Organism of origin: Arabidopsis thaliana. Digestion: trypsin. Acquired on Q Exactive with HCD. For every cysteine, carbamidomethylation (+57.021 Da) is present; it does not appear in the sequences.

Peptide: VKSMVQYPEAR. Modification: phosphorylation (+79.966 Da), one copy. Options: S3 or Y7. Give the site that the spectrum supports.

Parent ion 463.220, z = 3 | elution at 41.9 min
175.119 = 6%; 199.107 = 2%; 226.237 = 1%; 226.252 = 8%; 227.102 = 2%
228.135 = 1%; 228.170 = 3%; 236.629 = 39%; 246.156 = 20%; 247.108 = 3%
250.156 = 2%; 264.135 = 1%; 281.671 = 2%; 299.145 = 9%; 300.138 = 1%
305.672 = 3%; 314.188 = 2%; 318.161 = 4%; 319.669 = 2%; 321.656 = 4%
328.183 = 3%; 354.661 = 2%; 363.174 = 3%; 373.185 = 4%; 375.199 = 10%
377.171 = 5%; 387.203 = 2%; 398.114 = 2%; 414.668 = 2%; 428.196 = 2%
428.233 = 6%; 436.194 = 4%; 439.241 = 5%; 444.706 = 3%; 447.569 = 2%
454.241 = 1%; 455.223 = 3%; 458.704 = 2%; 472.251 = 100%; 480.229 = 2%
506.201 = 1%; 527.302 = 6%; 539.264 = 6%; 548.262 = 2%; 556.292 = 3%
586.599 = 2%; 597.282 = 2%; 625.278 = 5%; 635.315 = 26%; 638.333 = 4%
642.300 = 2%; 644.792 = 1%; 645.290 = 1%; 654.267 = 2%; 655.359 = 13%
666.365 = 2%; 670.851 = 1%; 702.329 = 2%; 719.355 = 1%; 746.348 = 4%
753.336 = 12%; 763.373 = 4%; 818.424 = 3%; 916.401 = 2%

Supporting ion data: b5 at 625.278, y5 at 635.315 and b6 at 753.336. Fit: S3, not Y7. Result: site S3, VKS(+79.97)MVQYPEAR.

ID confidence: 99%
Assigned peaks: 175.119 -> y1, 246.156 -> y2, 375.199 -> y3, 472.251 -> y4, 236.629 -> y4^2, 635.315 -> y5, 318.161 -> y5^2, 763.373 -> y6, 644.792 -> y10^2, 228.170 -> b2, 625.278 -> b5, 753.336 -> b6, 377.171 -> b6^2, 916.401 -> b7, 458.704 -> b7^2, 454.241 -> y4-H2O, 455.223 -> y4-NH3, 746.348 -> y6-NH3, 373.185 -> y6-H2O^2, 428.233 -> b4-H3PO4, 527.302 -> b5-H3PO4, 655.359 -> b6-H3PO4, 328.183 -> b6-H3PO4^2, 818.424 -> b7-H3PO4, 597.282 -> a5, 199.107 -> int. PE-CO, 227.102 -> int. PE, 228.135 -> int. VQ, 398.114 -> int. S(+79.97)MV, 645.290 -> y10^2 M+1